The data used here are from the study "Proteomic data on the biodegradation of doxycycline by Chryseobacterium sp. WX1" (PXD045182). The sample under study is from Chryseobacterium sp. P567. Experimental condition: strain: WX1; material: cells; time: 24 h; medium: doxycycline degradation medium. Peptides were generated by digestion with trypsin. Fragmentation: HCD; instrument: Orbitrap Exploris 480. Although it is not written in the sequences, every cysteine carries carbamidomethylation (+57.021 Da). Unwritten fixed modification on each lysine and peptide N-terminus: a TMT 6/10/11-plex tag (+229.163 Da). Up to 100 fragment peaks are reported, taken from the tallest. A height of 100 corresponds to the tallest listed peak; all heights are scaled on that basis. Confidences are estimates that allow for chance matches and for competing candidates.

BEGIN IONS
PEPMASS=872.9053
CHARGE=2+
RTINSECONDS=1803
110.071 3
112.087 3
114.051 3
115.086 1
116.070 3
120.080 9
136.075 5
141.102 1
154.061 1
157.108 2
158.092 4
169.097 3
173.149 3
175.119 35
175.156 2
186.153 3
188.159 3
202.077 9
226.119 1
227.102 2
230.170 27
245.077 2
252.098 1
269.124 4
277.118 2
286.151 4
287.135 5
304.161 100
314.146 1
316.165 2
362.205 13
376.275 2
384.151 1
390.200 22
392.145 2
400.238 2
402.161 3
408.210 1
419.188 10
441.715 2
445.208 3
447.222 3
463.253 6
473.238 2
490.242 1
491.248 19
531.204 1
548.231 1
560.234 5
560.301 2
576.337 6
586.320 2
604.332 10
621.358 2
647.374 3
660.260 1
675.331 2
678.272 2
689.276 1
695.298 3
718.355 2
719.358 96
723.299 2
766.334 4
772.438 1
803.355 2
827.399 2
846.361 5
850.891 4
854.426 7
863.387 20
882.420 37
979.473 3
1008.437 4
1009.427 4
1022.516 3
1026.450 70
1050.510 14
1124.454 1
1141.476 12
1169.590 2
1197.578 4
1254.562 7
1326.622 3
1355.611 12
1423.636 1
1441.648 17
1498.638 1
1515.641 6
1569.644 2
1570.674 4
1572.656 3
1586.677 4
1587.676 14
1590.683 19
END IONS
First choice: CTIDYPAFEDER [almost certain]
PTMs: only the fixed ones
Chemical formula: C73[13C]4H114N17[15N]O26S
Theoretical neutral mass: 1743.7977 Da
Mass error: -0.9 ppm
Intensity explained: 83%
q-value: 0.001
Neutral mass: 1743.796 Da
Order not shown by the fragments: none
Interpreted peaks: 112.09 -> R-17 immonium; 120.08 -> F immonium; 136.08 -> Y immonium; 141.10 -> int. PA-28; 157.11 -> y1-18; 158.09 -> y1-17; 169.10 -> int. PA; 175.12 -> y1; 230.17 -> whole tag; 245.08 -> int. ED; 277.12 -> int. FE; 286.15 -> y2-18; 287.14 -> y2-17; 304.16 -> y2; 316.17 -> int. PAF; 362.21 -> a1; 390.20 -> b1; 392.15 -> int. FED; 402.16 -> y3-17; 419.19 -> y3; 445.21 -> int. PAFE; 463.25 -> a2; 473.24 -> b2-18; 491.25 -> b2; 531.20 -> y4-17; 548.23 -> y4; 560.23 -> int. PAFED; 576.34 -> a3; 586.32 -> b3-18; 604.33 -> b3; 678.27 -> y5-17; 689.28 -> int. PAFEDE; 695.30 -> y5; 719.36 -> b4; 766.33 -> y6; 846.36 -> y7-17; 854.43 -> a5; 863.39 -> y7; 882.42 -> b5; 979.47 -> b6; 1008.44 -> y8-18; 1009.43 -> y8-17; 1022.52 -> a7; 1026.45 -> y8; 1050.51 -> b7; 1124.45 -> y9-17; 1141.48 -> y9; 1169.59 -> a8; 1197.58 -> b8; 1254.56 -> y10; 1326.62 -> b9; 1355.61 -> y11; 1423.64 -> b10-18; 1441.65 -> b10